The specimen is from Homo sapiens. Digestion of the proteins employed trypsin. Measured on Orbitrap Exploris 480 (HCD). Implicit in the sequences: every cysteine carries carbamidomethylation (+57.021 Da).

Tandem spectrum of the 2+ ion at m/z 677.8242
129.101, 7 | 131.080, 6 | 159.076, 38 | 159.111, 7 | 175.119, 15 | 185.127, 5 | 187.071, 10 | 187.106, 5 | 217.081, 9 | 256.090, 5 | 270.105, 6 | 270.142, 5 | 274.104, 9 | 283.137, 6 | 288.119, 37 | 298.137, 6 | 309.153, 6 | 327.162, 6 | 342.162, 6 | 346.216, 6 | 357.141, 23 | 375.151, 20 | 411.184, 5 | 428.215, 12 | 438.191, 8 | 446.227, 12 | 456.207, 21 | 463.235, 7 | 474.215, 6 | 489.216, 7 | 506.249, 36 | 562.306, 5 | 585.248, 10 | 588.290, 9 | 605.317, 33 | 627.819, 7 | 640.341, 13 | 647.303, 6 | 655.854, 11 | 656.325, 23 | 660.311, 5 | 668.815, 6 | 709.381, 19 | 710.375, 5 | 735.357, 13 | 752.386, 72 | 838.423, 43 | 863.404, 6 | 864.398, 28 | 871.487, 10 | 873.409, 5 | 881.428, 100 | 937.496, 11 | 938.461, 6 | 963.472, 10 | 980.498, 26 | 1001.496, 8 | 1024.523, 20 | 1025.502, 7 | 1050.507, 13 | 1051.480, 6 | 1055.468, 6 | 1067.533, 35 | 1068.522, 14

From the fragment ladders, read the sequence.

Given a precursor m/z of 677.8242 and a charge of 2+, the neutral mass equals 1353.634 Da.

y ladder from the C-terminus, baseline water + proton = 19.018:
y1 175.119: +156.101 = R
y2 346.216: +171.097 = K(+43.01)
y3 506.249: +160.033 = C(+57.02)
y4 605.317: +99.068 = V
y5 752.386: +147.069 = F
y6 881.428: +129.042 = E
y7 980.498: +99.070 = V
y8 1067.533: +87.035 = S
Step from the last y ion to MH+: 287.11 = a gap that may be T + W (this step gives no order)

Reading from the N-terminal end, the b series starts at a proton (1.007):
b2 159.076: +158.069 = a gap that may be A + S, or G + T (this step gives no order)
b3 288.119: +129.043 = E
b4 375.151: +87.032 = S
b5 474.215: +99.064 = V

Reading, N- to C-terminus: [158.069]ESVEFVCK(carb)R (unresolved stretches are given as masses).

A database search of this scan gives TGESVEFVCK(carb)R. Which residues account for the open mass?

The gap of 158.069 is TG, calculated 158.069.
The peptide's calculated mass is 1353.635 Da.

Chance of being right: 90%
Peak assignments: y(1) at 175.119 | y(2) at 346.216 | y(3) at 506.249 | y(4) at 605.317 | y(5) at 752.386 | y(6) at 881.428 | y(7) at 980.498 | y(8) at 1067.533 | b(2) at 159.076 | b(3) at 288.119 | b(4) at 375.151 | b(5) at 474.215 | y(4)-NH3 at 588.290 | y(5)-NH3 at 735.357 | y(6)-NH3 at 864.398 | y(7)-NH3 at 963.472 | y(8)-NH3 at 1050.507 | b(3)-H2O at 270.105 | b(4)-H2O at 357.141 | b(5)-H2O at 456.207 | b(6)-H2O at 585.248 | a(2) at 131.080 | a(5) at 446.227 | prec-H2O²⁺ at 668.815 | SV-CO internal at 159.111 | GE internal at 187.071 | SV internal at 187.106 | ES internal at 217.081 | GES-H2O internal at 256.090 | GES internal at 274.104